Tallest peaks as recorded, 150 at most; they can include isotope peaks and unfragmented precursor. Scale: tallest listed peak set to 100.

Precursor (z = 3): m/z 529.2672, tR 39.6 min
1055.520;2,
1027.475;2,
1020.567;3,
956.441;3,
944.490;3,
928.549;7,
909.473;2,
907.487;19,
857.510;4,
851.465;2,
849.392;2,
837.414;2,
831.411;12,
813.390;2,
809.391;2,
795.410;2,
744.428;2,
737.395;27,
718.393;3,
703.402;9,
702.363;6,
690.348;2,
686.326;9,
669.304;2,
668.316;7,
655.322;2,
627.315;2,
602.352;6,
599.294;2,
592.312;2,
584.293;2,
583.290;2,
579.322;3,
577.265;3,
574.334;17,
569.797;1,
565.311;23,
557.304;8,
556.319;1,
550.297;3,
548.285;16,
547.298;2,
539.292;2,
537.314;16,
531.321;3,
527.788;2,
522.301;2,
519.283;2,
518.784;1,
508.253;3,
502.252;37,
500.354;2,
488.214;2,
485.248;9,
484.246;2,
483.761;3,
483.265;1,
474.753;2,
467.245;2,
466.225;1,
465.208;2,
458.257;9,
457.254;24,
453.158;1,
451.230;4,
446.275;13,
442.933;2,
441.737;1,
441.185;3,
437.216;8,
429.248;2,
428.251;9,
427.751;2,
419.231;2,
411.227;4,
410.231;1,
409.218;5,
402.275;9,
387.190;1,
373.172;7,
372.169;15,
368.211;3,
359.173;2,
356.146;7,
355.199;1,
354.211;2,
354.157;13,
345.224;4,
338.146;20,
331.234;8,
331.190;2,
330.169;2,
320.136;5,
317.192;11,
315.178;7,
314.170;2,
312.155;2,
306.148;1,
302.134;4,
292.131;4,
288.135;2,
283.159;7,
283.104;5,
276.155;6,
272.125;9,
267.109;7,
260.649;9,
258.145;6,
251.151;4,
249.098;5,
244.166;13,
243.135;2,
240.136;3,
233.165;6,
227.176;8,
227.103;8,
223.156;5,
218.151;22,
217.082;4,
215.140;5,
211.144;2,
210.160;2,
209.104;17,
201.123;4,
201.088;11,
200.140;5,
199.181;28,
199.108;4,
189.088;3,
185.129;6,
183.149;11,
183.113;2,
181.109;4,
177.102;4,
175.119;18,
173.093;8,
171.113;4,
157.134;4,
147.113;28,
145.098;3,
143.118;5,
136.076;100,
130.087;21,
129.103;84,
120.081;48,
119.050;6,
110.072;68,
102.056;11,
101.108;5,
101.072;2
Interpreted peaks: 136.08 (immonium Y), 110.07 (immonium H), 737.40 (y6), 457.25 (a4), 175.12 (y1), 209.10 (b2), 574.33 (y5), 372.17 (b3), 446.28 (y4), 354.16 (b3-H2O), 485.25 (b4), 686.33 (b6), 458.26 (a4 13C), 557.30 (y5-NH3), 668.32 (b6-H2O), 373.17 (b3 13C), 181.11 (a2), 345.22 (y3), 429.25 (y4-NH3), 599.29 (b5), 101.07 (immonium Q), 669.30 (b6-NH3), 849.39 (b7), 467.25 (b4-H2O), 556.32 (y5-H2O)
Peptide: HAYLNSYYQTGLR - 99%
Calculated mass: 1584.7685 Da
Mass error: +7.1 ppm
Bond coverage: 10 of 12
From protein: Magnesium-importing ATPase (mgtA, A0A0B7GW35)
Probably mixed in: KVAEHLGFTAEALAK (3+), giving 147.11 (y1), 218.15 (y2), 331.23 (y3), 402.28 (y4), 428.25 (b4), 565.31 (b5), 602.35 (y6), 703.40 (y7), 907.49 (y9)

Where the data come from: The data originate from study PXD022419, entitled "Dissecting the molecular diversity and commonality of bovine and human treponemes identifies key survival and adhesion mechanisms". Conditions of this sample: material: cell pellet. Digestion protease: trypsin. These spectra were measured on Q Exactive.